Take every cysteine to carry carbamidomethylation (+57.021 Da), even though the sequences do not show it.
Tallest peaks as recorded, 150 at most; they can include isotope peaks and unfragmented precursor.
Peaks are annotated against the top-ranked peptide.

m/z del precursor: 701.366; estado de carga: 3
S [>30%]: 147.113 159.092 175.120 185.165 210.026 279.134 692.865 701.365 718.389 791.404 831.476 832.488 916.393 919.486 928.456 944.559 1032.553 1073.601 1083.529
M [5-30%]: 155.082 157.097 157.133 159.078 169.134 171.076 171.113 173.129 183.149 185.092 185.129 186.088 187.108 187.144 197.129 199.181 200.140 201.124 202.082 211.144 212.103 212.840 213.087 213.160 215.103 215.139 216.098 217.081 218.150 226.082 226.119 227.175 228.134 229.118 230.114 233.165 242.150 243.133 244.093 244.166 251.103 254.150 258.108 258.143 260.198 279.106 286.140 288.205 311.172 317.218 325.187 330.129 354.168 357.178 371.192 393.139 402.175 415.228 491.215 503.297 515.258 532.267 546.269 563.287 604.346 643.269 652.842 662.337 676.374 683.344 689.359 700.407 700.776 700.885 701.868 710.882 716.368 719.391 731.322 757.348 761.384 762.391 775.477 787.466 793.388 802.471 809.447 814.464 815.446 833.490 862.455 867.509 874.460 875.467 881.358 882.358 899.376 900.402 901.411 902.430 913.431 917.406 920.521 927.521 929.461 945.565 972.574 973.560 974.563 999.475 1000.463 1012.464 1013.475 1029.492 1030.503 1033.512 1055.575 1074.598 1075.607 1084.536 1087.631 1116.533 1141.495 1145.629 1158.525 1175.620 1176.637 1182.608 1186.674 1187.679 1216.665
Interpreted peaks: {"147.11": "y1", "218.15": "y2", "317.22": "y3", "503.30": "y4", "604.35": "y5", "718.39": "y6", "831.48": "y7", "944.56": "y8", "1073.60": "y9", "1186.67": "y10", "213.16": "b2", "731.32": "b7", "916.39": "b9", "1029.49": "b10", "1158.53": "b11", "200.14": "y2-H2O", "201.12": "y2-NH3", "899.38": "b9-NH3", "1012.46": "b10-NH3", "1141.50": "b11-NH3", "185.17": "a2", "701.37": "precursor^3", "357.18": "int NLE", "402.18": "int NTW", "515.26": "int INTW", "159.09": "imm. W", "719.39": "y6 M+1", "945.57": "y8 M+1", "1013.48": "b10-NH3 M+1", "1030.50": "b10 M+1", "1074.60": "y9 M+1", "1075.61": "y9 M+2", "1187.68": "y10 M+1"}
Possible identities:
* VLSNN[Deamidated]SDANLELINTWVAK (possible)
* VLSN[Deamidated]NSDANLELINTWVAK (possible)
* VLSNNSDAN[Deamidated]LELINTWVAK (unlikely)
Same sequence; the site is what is uncertain.
Source protein: Plasma protease C1 inhibitor (SERPING1, P05155)
Species: Homo sapiens

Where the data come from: The sample was sourced from Homo sapiens. Experimental condition: material: lung tissue; clinical group: adjacent non-malignant lung tissue; method: nanoLC-MS/MS, Q Exactive Plus, data-dependent, label-free. The sample was digested using trypsin. Acquired with HCD fragmentation.